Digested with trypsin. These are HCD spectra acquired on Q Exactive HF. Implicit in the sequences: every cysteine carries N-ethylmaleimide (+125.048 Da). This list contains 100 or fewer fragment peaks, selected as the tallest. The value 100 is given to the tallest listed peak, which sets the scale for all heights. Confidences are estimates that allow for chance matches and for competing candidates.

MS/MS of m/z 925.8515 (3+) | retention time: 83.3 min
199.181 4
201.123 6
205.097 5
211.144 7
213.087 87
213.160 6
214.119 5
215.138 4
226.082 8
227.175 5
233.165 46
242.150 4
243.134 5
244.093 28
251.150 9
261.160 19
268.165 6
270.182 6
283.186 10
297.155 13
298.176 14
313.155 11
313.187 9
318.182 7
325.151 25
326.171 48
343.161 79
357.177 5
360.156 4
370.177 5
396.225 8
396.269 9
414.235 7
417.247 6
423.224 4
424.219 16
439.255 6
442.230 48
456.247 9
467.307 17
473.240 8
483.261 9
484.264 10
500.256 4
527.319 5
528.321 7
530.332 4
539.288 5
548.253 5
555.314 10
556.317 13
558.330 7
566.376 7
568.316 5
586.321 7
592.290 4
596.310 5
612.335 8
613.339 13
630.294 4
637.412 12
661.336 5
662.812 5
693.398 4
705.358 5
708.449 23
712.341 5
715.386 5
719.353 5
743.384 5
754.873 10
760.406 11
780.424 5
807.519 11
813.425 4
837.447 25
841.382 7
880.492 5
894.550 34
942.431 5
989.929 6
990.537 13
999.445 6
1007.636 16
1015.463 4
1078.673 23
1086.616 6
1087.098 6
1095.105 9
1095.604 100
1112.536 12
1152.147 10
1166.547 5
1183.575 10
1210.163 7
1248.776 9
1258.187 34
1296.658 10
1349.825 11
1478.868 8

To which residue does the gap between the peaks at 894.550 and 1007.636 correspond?
The residue matching the gap of 113.086 is leucine or isoleucine (L/I), residue mass 113.084.

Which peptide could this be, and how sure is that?
1. LFPDIPIGYSGHETGIAISVAAVALGAK[Label:13C(6)15N(2)]: 90%

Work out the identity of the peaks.
233.165 a2; 242.150 internal-GIA; 261.160 b2; 268.165 internal-PIG; 283.186 y3; 313.187 internal-AAVA; 326.171 internal-PDI; 360.156 internal-FPD; 396.269 y4; 423.224 internal-PDIP; 439.255 internal-DIPI; 467.307 y5; 473.240 b4; 558.330 a5; 566.376 y6; 568.316 b5-H2O; 586.321 b5; 637.412 y7; 708.449 y8; 807.519 y9; 880.492 y19 2+; 894.550 y10; 990.537 y21 2+; 1007.636 y11; 1078.673 y12; 1087.098 y23-NH3 2+; 1095.604 y23 2+; 1152.147 y24 2+; 1248.776 y14; 1258.187 y26 2+; 1349.825 y15; 1478.868 y16

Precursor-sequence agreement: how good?
Calculated m/z: 925.8439; error: +8.2 ppm.

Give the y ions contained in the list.
y3, y4, y5, y6, y7, y8, y9, y10, y11, y12, y14, y15, y16, y19, y21, y23, y24 and y26.

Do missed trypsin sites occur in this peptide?
Zero.

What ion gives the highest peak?
Peak m/z 1095.604 -> y23 2+: the last 23 residues (PIGYSGHETGIAISVAAVALGAK), charge 2+.